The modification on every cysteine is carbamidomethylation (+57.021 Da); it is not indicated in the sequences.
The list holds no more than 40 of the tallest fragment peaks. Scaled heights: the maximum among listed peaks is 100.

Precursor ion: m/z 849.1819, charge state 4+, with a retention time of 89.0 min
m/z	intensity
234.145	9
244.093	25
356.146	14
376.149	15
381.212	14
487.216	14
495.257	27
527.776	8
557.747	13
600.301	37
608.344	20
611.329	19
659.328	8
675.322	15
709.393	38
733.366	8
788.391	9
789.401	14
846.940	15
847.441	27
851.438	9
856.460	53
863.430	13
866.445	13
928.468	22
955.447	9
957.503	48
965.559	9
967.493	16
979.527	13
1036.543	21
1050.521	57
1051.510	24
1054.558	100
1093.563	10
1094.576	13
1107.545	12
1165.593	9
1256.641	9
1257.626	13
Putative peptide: NKEDLPEELIFHINYLGADQPTFTLNFSK
Assignment confidence: 99%
Mods: none
Molecular formula: C156H233N37O48
Explained intensity: 74%
Backbone bonds with an ion: 14 of 28
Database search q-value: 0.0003
Order taken from the database: N1-D4, P6-E8, L9-H12, I13-N14, L16-Q20, S28-K29
Fragment matches: 234.15: y2, 244.09: int. DQ, 356.15: int. PEE, 381.21: y3, 487.22: b4, 495.26: y4, 527.78: y9++, 600.30: b5, 608.34: y5, 709.39: y6, 733.37: b12++, 846.94: b14++, 847.44: b14++ 13C, 851.44: y15++, 856.46: y7, 928.47: b15++, 955.45: b8, 957.50: y8, 1036.54: y9-H2O, 1050.52: b9-H2O, 1051.51: b9-NH3, 1054.56: y9, 1165.59: y10-NH3

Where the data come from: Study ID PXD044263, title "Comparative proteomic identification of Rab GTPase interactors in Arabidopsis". The specimen is from Arabidopsis thaliana. Sample conditions: strain: Col-0; material: roots; treatment: naphthyl acetic acid; dose: 5 µM; time: 3 days after treatment (17 days growth); medium: 0.3x Murashige and Skoog, 1% sucrose, liquid; extract: anti-GFP co-immunoprecipitation of crosslinked microsomes. Digestion enzyme: trypsin. Instrument: Q Exactive.